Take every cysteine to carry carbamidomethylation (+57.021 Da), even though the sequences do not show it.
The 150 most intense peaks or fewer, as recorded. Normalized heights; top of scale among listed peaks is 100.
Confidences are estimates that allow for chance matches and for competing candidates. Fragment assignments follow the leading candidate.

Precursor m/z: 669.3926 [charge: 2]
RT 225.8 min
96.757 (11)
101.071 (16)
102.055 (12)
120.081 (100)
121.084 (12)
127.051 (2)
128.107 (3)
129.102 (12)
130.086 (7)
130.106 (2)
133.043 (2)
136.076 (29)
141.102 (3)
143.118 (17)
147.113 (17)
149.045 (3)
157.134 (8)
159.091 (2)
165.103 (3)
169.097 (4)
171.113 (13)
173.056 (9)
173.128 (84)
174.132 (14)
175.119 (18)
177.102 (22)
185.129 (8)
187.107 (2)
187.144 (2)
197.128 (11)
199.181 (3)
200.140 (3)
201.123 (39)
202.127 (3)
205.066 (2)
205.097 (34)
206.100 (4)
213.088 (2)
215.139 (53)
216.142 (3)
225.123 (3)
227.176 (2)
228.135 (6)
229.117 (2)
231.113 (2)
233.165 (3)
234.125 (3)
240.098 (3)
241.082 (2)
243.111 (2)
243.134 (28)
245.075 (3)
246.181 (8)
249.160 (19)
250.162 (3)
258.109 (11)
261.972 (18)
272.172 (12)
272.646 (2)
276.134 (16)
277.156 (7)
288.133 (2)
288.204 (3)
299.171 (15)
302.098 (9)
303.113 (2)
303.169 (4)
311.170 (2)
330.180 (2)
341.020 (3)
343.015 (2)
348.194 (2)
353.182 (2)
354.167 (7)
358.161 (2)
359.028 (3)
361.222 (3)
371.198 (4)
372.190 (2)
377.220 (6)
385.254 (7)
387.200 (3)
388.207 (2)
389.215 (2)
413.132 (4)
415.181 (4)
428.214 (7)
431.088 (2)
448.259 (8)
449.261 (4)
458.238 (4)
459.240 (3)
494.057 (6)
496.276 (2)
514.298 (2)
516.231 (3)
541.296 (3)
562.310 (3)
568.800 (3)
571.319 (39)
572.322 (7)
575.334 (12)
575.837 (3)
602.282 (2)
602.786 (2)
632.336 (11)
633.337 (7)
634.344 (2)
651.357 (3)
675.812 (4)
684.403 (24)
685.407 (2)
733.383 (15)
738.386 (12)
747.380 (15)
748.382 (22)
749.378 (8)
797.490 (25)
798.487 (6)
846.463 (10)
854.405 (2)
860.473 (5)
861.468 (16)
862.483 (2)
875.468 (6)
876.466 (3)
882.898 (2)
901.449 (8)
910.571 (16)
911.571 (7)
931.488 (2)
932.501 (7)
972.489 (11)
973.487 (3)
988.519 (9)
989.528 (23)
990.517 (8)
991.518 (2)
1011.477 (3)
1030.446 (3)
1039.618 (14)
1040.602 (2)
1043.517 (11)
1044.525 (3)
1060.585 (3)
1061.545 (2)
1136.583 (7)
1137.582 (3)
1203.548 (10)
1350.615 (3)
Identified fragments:
175.119	y1 +R
571.319	y5
684.403	y6 +L
797.490	y7 +L
910.571	y8 +L
1039.618	y9 +E
171.113	b2 +AV
299.171	b3 +Q
428.214	b4 +E
541.296	b5 +L
575.334	y10-18^2+
143.118	a2
101.071	immonium Q
102.055	immonium E
572.322	y5 iso1
575.837	y10-18^2+ iso1
685.407	y6 iso1
798.487	y7 iso1
911.571	y8 iso1
Matches:
* AVQELLLPVAER, probability 99%
Modified residues: none
Molecular formula: C60H104N16O18
Precursor error: -0.6 ppm
Matched intensity: 19%
Bond coverage: 7 of 11
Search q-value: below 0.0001
From protein: CCR4-NOT transcription complex subunit 1 (TRIADDRAFT_23606, B3RV73)
Position in protein: 1276-1287
Precursor neutral mass: 1336.771 Da
Probable second peptide in the scan: SLFGAINANAMVK (2+, m/z 668.36): y1 147.113, b2 201.123, y2 246.181, b3 348.194, y3 377.220, y4 448.259, y6 633.337, y7 747.380, y10 988.519

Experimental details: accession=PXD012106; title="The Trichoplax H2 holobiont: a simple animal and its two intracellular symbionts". Organism(s): Trichoplax sp. H2. Protein digestion was performed with trypsin. Measured on Q Exactive (HCD).